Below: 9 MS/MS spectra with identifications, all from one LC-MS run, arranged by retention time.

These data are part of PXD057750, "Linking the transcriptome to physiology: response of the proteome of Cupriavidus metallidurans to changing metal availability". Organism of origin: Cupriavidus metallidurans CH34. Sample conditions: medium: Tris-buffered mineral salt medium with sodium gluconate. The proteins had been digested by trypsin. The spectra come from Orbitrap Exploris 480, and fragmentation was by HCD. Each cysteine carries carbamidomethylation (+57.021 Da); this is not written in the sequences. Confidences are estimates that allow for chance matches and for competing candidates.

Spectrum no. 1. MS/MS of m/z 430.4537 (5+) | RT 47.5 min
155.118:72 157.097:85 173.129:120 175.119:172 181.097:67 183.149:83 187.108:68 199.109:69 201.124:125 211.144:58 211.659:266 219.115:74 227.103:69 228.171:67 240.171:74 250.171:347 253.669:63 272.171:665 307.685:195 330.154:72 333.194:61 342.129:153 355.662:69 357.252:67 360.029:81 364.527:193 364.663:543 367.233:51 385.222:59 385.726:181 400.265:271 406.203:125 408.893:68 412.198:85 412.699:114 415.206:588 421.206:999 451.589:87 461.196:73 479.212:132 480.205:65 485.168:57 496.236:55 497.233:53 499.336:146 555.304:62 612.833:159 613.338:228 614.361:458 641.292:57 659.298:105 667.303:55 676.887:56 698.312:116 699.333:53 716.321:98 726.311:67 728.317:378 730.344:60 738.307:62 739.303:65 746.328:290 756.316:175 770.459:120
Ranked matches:
1. KKPLETVKPEDLGVDVKPR | 90%
Mods: none
Protein match: Electron transfer flavoprotein subunit beta (etfB, Q1LQF3)
Species: Cupriavidus metallidurans
Measured neutral mass: 2147.232 Da
Annotation: 272.171: y2, 614.361: y5, 250.171: y4²⁺, 400.265: y3, 613.338: y11²⁺ 13C, 307.685: y5²⁺, 385.726: y7²⁺, 175.119: y1, 612.833: y11²⁺, 342.129: int. PED, 499.336: y4, 770.459: y7, 451.589: y12³⁺, 240.171: b2-NH3, 408.893: y11³⁺, 555.304: y10-H2O²⁺, 676.887: y12²⁺

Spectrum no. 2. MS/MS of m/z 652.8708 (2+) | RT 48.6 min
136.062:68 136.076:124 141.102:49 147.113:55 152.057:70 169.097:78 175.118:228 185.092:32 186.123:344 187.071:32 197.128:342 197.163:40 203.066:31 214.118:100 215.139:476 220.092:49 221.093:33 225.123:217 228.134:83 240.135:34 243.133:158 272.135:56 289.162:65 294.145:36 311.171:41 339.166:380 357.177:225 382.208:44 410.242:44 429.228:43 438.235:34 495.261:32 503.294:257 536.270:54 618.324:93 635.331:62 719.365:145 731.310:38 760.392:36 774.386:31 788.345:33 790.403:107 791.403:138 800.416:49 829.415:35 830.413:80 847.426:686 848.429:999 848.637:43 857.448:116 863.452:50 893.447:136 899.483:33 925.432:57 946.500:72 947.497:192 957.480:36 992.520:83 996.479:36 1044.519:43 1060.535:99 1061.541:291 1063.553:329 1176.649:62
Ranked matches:
1. KIAVSSTMGVGVR | 90%
Mods: none
Protein match: Large ribosomal subunit protein uL1 (rplA, Q1LI17)
Species: Cupriavidus metallidurans
Measured neutral mass: 1303.727 Da
Annotation: 1063.553: y11, 175.118: y1, 893.447: y9, 857.448: b9-H2O, 992.520: y10, 429.228: b9-H2O²⁺, 438.235: b9²⁺
Looks chimeric with: EINVGATDTLNR (2+), giving 243.133: b2, 289.162: y2, 357.177: b3, 503.294: y4, 719.365: y6, 790.403: y7, 847.426: y8, 1060.535: y10

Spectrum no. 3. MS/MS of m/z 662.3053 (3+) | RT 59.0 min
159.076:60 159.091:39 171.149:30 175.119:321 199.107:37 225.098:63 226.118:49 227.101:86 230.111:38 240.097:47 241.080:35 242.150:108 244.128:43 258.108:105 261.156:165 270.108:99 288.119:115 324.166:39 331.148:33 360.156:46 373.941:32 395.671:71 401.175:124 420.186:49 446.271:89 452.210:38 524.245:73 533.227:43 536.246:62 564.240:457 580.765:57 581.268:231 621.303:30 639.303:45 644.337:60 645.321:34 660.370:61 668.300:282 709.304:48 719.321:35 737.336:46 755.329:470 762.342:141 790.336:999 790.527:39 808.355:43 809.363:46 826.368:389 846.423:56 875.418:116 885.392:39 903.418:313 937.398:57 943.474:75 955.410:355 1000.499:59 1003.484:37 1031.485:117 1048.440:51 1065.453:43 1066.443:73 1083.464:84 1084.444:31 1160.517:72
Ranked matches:
1. SHVDSLADCGPGESDVLAR | 90%
Mods: only the fixed ones
Protein match: Diadenosine tetraphosphate (Ap4A) hydrolase or other HIT (Histidine triad) family hydrolase (Rmet_3238, Q1LIB6)
Species: Cupriavidus metallidurans
Measured neutral mass: 1983.894 Da
Annotation: 175.119: y1, 943.474: y9, 1160.517: y11, 225.098: b2, 660.370: y6, 1000.499: y10, 580.765: y11²⁺, 846.423: y8, 639.303: b6, 324.166: b3, 621.303: b6-H2O

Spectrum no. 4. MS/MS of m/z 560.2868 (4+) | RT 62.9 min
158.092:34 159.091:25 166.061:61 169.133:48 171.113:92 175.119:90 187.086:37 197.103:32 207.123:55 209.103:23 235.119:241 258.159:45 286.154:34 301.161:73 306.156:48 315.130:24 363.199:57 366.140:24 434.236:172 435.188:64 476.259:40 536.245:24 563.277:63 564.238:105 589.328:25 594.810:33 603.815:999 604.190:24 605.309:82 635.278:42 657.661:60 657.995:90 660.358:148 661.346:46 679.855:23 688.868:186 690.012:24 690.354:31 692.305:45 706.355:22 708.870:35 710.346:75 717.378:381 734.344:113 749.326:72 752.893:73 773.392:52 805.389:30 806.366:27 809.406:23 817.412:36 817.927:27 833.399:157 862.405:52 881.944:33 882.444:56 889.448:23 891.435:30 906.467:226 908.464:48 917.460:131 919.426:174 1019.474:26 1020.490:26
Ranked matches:
1. GLPHAEEAGGLSGRPVFEASTR | 99%
Mods: none
Protein match: Dihydroorotate dehydrogenase (quinone) (pyrD, Q1LP27)
Species: Cupriavidus metallidurans
Measured neutral mass: 2237.118 Da
Annotation: 603.815: y11²⁺, 717.378: y14²⁺, 235.119: int. PH, 906.467: y8, 688.868: y13²⁺, 919.426: b10, 434.236: y4, 660.358: y12²⁺, 917.460: y18²⁺, 734.344: b7, 564.238: int. PHAEE, 171.113: b2, 657.995: y19³⁺ 13C, 175.119: y1, 605.309: b6, 710.346: y6, 752.893: y15²⁺, 301.161: int. SGR, 435.188: int. FEAS, 563.277: y5, 657.661: y19³⁺, 363.199: y3, 882.444: y17²⁺ 13C, 207.123: int. PH-CO, 862.405: b9, 306.156: int. PHA, 258.159: y2-H2O, 635.278: int. PHAEEA, 476.259: b5, 817.412: y16²⁺, 708.870: y14-NH3²⁺, 158.092: y1-NH3, 594.810: y11-H2O²⁺, 881.944: y17²⁺, 891.435: a10, 805.389: b8, 690.012: y20³⁺, 315.130: int. EAGG, 889.448: y8-NH3, 679.855: y13-H2O²⁺, 809.406: y7, 209.103: int. HA, 706.355: b15-H2O²⁺

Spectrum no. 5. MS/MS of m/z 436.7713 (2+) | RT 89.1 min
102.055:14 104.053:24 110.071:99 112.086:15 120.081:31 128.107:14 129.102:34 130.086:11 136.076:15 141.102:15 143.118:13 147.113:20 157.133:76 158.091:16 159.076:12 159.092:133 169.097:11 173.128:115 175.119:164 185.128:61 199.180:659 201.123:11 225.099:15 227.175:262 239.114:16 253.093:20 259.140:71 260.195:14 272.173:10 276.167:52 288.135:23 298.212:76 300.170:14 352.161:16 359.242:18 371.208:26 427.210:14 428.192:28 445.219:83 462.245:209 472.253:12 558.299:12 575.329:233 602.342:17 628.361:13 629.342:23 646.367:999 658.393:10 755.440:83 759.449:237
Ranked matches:
1. LLALWTR | 99%
Mods: none
Protein match: 2-Keto-3-deoxygluconate kinase (kdgK, Q1LDZ5)
Species: Cupriavidus metallidurans
Measured neutral mass: 871.528 Da
Annotation: 646.367: y5, 199.180: a2, 227.175: b2, 759.449: y6, 575.329: y4, 462.245: y3, 175.119: y1, 159.092: imm(W), 445.219: y3-NH3, 157.133: int. LA-CO, 298.212: b3, 259.140: y2-NH3, 185.128: int. LA, 276.167: y2, 371.208: int. ALW, 629.342: y5-NH3, 288.135: int. WT, 158.091: y1-NH3, 112.086: imm(R-NH3), 300.170: int. LW, 628.361: y5-H2O, 472.253: int. ALWT, 558.299: y4-NH3, 272.173: int. LW-CO

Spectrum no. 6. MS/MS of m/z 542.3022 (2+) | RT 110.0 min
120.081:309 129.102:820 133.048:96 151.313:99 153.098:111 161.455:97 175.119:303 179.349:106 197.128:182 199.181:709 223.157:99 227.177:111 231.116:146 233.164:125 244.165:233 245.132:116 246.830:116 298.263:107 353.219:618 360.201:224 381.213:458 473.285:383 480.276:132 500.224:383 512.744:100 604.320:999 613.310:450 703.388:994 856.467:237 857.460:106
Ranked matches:
1. [-17.0265]-QIGVVMLANR | 99%
Mods: cyclisation to pyroglutamate on the N-terminus
Protein match: Beta-lactamase (ampC, Q1LMH1)
Species: Cupriavidus metallidurans
Measured neutral mass: 1082.590 Da
Annotation: 604.320: y5, 703.388: y6, 353.219: a4, 381.213: b4, 473.285: y4, 175.119: y1, 360.201: y3, 197.128: a2, 231.116: int. VM, 480.276: b5, 245.132: int. ML

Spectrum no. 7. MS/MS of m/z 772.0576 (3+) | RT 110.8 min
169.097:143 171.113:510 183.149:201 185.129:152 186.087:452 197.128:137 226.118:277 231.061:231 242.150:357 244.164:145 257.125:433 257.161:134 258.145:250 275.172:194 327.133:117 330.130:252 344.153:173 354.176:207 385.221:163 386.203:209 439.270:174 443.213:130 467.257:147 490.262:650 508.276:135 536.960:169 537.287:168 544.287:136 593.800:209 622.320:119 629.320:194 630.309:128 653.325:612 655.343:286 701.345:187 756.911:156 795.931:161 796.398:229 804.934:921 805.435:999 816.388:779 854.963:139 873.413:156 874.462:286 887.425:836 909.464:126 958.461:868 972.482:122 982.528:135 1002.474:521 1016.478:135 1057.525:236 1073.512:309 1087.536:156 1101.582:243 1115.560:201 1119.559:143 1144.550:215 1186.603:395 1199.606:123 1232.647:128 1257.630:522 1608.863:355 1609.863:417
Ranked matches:
1. GIADSLSDKDIAAVAAYYSQQK | 99%
Mods: none
Protein match: Cytochrome c, class IC 1 (Rmet_0987, Q1LPQ3)
Species: Cupriavidus metallidurans
Measured neutral mass: 2313.151 Da
Annotation: 958.461: y8, 887.425: y7, 816.388: y6, 490.262: y4, 653.325: y5, 1257.630: b13, 1002.474: b10, 171.113: b2, 257.125: int. QQ, 1186.603: b12, 242.150: b3, 258.145: y2-NH3, 1057.525: y9, 386.203: y3-NH3, 593.800: b12²⁺, 1115.560: b11, 629.320: b13²⁺, 275.172: y2, 385.221: y3-H2O, 185.129: int. IA, 257.161: y2-H2O, 1199.606: y11, 327.133: int. YY

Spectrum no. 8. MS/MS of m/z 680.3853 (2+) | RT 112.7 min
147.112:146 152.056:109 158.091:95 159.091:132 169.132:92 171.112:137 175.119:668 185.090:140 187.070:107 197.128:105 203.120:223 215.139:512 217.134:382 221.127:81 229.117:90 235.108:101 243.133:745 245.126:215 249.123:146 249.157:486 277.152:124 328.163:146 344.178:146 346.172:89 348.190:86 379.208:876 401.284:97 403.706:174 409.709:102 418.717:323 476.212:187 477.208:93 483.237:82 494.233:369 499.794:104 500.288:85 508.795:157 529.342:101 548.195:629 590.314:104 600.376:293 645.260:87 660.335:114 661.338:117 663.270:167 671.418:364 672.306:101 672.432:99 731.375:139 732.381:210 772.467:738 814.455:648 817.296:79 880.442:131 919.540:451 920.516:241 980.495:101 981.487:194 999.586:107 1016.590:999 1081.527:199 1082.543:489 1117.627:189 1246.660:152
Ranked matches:
1. IETPFTAAQLLR | 99%
Mods: none
Protein match: 2-amino-4-hydroxy-6-hydroxymethyldihydropteridine pyrophosphokinase (folK, Q1LJ88)
Species: Cupriavidus metallidurans
Measured neutral mass: 1358.756 Da
Annotation: 1016.590: y9, 243.133: b2, 772.467: y7, 175.119: y1, 215.139: a2, 919.540: y8, 671.418: y6, 600.376: y5, 1117.627: y10, 508.795: y9²⁺, 1246.660: y11, 328.163: int. TPF-H2O, 344.178: b3, 499.794: y9-H2O²⁺, 529.342: y4, 401.284: y3, 158.091: y1-NH3, 346.172: int. TPF, 500.288: y9-NH3²⁺

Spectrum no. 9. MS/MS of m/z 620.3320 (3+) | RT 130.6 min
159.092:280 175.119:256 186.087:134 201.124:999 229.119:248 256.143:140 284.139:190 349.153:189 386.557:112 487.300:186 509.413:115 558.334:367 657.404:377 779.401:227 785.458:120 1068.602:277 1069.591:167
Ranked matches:
1. DIYANLTPWQVAQIAR | 90%
Mods: none
Protein match: Acetyl-coenzyme A carboxylase carboxyl transferase subunit alpha (accA, Q1LPF3)
Species: Cupriavidus metallidurans
Measured neutral mass: 1857.974 Da
Annotation: 201.124: a2, 657.404: y6, 558.334: y5, 159.092: imm(W), 1068.602: y9, 175.119: y1, 229.119: b2, 284.139: int. PW, 349.153: int. YAN, 487.300: y4, 256.143: int. PW-CO, 186.087: int. AN, 785.458: y7